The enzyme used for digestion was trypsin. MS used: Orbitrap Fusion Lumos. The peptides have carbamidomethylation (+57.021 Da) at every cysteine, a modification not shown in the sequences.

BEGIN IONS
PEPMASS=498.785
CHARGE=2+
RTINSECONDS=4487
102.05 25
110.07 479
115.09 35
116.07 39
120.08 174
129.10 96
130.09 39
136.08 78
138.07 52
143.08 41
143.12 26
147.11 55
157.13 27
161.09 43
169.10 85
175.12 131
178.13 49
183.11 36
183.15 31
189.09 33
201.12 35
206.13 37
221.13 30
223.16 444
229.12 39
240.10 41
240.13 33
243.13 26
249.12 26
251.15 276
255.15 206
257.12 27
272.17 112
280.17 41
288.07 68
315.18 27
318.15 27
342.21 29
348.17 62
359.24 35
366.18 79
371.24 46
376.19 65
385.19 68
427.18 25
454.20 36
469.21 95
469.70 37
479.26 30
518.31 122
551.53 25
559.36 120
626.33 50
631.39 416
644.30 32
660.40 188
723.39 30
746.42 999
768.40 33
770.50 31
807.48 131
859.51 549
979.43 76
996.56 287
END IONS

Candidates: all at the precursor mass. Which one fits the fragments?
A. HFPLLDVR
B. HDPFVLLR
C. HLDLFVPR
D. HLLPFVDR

C
Ion matches (b and y): 3 for A, 2 for B, 12 for C and 4 for D.

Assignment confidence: confident, 99%
Fragment matches: 110.07: immonium H | 120.08: immonium F | 175.12: y1 | 201.12: internal LD-28 | 223.16: a2 | 229.12: internal LD | 240.13: b4^2 | 251.15: b2 | 255.15: y2-17 | 272.17: y2 | 348.17: b3-18 | 366.18: b3 | 371.24: y3 | 376.19: internal DLF | 479.26: b4 | 518.31: y4 | 626.33: b5 | 631.39: y5 | 746.42: y6 | 859.51: y7 | 996.56: precursor